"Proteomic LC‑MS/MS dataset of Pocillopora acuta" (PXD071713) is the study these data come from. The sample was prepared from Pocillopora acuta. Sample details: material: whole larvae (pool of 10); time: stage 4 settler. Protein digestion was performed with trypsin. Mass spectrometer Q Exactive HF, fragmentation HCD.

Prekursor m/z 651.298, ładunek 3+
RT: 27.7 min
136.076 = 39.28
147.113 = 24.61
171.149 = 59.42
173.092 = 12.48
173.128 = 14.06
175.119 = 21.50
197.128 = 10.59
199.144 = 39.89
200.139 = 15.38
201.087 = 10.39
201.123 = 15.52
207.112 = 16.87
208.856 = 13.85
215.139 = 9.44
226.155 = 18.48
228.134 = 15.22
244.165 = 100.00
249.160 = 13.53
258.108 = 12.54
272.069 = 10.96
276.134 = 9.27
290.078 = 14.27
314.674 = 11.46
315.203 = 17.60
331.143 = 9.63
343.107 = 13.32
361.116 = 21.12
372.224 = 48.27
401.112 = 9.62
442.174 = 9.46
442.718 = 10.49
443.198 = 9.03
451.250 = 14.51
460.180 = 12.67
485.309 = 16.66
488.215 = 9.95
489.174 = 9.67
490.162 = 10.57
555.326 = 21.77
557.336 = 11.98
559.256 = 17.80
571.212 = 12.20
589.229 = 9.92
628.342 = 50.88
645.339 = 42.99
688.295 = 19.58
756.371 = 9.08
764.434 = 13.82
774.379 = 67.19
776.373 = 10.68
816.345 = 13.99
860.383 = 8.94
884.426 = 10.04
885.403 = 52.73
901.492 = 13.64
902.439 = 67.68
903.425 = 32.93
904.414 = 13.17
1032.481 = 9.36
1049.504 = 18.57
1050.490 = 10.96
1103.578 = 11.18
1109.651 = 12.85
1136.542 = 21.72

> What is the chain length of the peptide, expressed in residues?
The peptide is 17 residues long.

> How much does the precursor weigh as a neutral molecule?
1950.872 Da, from (m/z − 1.00728) × 3.

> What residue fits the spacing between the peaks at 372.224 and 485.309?
Gap 113.085: leucine or isoleucine (L/I), residue mass 113.084.

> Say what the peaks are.
244.165 y2 | 902.439 y8 | 774.379 y7 | 171.149 a2 | 885.403 y8-NH3 | 372.224 y4 | 645.339 y6 | 199.144 b2 | 147.113 y1 | 1136.542 y10 | 361.116 internal EC(+57.02)A | 688.295 b6 | 1049.504 y9 | 226.155 y2-H2O | 559.256 b5 | 315.203 y3 | 485.309 y5 | 290.078 internal EC(+57.02) | 816.345 b7 | 343.107 internal EC(+57.02)A-H2O | 258.108 internal EQ | 173.092 internal AE-CO | 272.069 internal EC(+57.02)-H2O | 490.162 internal EC(+57.02)AE | 442.718 y8-H2O++ | 201.087 internal AE | 884.426 y8-H2O | 488.215 b4 | 489.174 internal C(+57.02)AEQ | 331.143 internal C(+57.02)IG | 1032.481 y9-NH3 | 276.134 internal FQ | 756.371 y7-H2O

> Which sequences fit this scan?
VVEC(+57.02)AEQSFQEC(+57.02)IGAPK
Match probability: 99%
Runners-up: none

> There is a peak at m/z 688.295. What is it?
Assignment for m/z 688.295: b6, i.e. the first 6 residues (VVECAE), charge 1+.

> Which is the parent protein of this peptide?
IMS import disulfide relay-system CHCH-CHCH-like Cx9C domain-containing protein (pdam_00004326, A0A3M6T8D6, Pocillopora damicornis), residues 99 to 115; it is shared, with other genes numbering 1.

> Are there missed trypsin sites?
The peptide contains none.

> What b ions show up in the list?
b2, b4, b5, b6 and b7.